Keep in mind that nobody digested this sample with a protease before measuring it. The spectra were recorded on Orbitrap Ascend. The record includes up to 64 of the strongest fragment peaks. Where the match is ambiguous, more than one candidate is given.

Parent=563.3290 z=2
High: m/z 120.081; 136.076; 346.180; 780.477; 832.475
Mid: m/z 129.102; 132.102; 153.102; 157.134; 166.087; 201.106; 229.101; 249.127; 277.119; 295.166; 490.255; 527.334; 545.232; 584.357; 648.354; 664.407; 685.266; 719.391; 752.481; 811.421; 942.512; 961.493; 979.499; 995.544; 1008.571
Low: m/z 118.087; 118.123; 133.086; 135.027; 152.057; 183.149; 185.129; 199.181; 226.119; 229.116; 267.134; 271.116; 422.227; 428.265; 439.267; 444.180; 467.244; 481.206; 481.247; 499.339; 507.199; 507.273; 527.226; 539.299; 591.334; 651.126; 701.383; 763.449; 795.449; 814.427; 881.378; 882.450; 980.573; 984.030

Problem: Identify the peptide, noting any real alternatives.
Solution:
  KLWVGPVPMV (secure, 99%)

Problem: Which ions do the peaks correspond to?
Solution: 780.477 = b7 | 346.180 = y3 | 1008.571 = b9 | 249.127 = y2 | 752.481 = a7 | 584.357 = b5 | 527.334 = b4 | 439.267 = b8++ | 118.087 = y1 | 763.449 = b7-NH3 | 980.573 = a9 | 428.265 = b3 | 499.339 = a4

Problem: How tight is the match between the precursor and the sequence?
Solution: Theory gives m/z 563.3281; the error is then +1.6 ppm.

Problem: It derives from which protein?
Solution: Cytochrome P450 4V2 (CYP4V2, Q6ZWL3), residues 91 to 100.